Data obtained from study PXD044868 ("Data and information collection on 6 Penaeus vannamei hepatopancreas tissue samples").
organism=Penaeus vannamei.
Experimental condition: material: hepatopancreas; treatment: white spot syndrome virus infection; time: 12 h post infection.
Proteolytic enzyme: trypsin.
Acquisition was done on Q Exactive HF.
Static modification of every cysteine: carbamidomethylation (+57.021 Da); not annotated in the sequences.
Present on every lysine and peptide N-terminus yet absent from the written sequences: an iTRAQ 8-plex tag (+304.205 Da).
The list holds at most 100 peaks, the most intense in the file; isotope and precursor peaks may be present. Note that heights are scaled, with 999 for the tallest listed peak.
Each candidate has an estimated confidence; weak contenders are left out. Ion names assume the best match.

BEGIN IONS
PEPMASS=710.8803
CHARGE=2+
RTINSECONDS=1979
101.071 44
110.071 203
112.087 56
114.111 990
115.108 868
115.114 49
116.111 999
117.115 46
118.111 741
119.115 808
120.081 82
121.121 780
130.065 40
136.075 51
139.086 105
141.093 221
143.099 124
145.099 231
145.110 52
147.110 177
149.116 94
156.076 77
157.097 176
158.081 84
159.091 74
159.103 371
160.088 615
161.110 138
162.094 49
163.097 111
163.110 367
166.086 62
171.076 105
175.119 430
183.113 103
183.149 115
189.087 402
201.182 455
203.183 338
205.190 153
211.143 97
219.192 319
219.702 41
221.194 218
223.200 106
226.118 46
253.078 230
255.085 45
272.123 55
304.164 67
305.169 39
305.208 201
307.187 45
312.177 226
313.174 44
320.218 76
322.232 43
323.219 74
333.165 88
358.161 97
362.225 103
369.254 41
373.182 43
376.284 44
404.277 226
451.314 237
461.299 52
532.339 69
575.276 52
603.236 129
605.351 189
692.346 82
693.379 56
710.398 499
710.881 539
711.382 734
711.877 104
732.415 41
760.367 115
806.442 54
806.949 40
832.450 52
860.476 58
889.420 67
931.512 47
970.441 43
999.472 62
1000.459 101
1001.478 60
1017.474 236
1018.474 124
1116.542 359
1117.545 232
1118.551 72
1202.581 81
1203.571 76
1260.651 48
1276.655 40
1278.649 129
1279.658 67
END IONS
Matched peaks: y1 (175.119); y2 (304.164); y6 (760.367); y7 (889.420); y8 (1017.474); b1 (404.277); b2 (532.339); b4 (732.415); b5 (860.476); b6 (931.512); y8-H2O (999.472); y8-NH3 (1000.459); a1 (376.284); precursor^2 (710.881); immonium Q (101.071); immonium R-NH3 (112.087); immonium W (159.091); tag reporter (114.111); tag reporter (115.108); tag reporter (115.114); tag reporter (116.111); tag reporter (117.115); tag reporter (118.111); tag reporter (119.115); tag reporter (121.121); precursor^2 iso1 (711.382); precursor^2 iso2 (711.877); y8 iso1 (1018.474)
Possible identities:
- VQEAQAWER 0.90
Mods: only the fixed ones | Monoisotopic mass: 1419.7413 Da | Error: +3.3 ppm | Explained intensity: 46% | Protein match: Putative dystrophin, isoforms A/C/F/G/H isoform X7 (C7M84_023128, A0A3R7MR35) | Protein positions: 1327-1335 | Measured neutral mass: 1419.746 Da